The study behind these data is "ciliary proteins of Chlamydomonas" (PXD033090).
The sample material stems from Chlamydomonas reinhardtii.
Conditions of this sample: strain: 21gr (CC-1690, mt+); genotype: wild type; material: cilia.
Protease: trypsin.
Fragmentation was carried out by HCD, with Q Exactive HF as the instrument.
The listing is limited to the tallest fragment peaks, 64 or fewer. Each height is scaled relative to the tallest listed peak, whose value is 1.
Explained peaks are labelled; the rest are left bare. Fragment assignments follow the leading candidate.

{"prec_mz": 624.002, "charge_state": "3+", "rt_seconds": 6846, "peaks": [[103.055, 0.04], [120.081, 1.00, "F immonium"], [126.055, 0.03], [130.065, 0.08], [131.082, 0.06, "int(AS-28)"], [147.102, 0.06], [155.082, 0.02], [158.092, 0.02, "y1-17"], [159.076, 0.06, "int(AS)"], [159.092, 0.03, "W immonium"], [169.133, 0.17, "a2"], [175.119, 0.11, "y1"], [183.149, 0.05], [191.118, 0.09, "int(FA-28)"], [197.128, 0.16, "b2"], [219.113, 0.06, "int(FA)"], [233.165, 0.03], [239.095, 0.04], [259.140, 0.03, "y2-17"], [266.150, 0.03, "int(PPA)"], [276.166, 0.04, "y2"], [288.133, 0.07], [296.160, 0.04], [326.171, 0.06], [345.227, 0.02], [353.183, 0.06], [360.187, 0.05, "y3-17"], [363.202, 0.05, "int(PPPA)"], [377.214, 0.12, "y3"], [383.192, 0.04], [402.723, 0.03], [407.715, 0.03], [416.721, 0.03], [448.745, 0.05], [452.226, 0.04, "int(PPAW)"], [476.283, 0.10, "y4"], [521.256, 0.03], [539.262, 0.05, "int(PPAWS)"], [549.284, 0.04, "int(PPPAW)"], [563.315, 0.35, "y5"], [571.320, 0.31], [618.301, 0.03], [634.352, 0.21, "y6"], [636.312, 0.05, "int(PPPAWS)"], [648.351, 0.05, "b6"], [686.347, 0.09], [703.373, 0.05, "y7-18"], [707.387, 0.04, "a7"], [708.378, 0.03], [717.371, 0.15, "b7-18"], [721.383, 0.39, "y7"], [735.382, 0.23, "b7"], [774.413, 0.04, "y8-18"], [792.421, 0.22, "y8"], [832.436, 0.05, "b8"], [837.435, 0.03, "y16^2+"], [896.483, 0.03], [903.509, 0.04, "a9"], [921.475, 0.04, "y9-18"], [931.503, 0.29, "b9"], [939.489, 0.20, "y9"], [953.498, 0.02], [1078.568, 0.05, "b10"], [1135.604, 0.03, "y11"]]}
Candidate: VPPPAWSPVFASASVTTR - high
Modifications: none
Elemental formula: C87H132N22O24
Monoisotopic mass: 1868.9785 Da
Explained intensity: 78%
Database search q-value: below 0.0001
From protein: Flagellar radial spoke protein 6 (RSP6, Q01657)
Protein positions: 360-377
Organism: Chlamydomonas reinhardtii
Neutral mass: 1868.984 Da
Order not fixed by the main ion series: V1-P2, P3-W6